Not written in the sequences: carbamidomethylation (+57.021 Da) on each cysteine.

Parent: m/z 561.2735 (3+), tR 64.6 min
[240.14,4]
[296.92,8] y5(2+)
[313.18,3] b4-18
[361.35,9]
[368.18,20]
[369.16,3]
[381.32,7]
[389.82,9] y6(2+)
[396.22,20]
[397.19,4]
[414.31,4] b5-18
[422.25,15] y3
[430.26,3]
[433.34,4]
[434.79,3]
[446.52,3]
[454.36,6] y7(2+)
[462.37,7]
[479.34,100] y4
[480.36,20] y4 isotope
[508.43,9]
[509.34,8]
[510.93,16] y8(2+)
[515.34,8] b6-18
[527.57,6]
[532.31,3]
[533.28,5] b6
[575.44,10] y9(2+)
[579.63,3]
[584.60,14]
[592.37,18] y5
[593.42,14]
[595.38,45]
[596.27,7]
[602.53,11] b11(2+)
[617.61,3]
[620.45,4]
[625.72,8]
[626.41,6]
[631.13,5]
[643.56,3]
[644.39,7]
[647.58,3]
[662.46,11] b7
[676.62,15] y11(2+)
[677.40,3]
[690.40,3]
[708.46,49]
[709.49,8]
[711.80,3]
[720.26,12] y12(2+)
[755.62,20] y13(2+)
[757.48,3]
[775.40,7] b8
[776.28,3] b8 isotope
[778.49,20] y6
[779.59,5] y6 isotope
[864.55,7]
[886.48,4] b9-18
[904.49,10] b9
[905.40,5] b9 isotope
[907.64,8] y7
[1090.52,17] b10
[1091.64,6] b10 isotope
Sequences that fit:
- GDASTTEIEWLGFQK | 0.99
Modified residues: none; Elemental formula: C75H112N18O26; Mass error: -0.5 ppm; Explained intensity: 55%; Cleavages seen: 10 of 14; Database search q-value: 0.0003; From protein: Ermin (Ermn, Q5EBJ4); Order not fixed by the main ion series: G1-D2, F13-K15

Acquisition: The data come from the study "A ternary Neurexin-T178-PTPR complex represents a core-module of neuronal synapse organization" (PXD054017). The study covers Mus musculus and Rattus norvegicus. The sample: material: brain membrane fraction; treatment: affinity purification with anti-XKR6; method: Orbitrap Elite, CID top10. The proteins were cleaved with trypsin. Fragment tolerance: 0.5 m/z.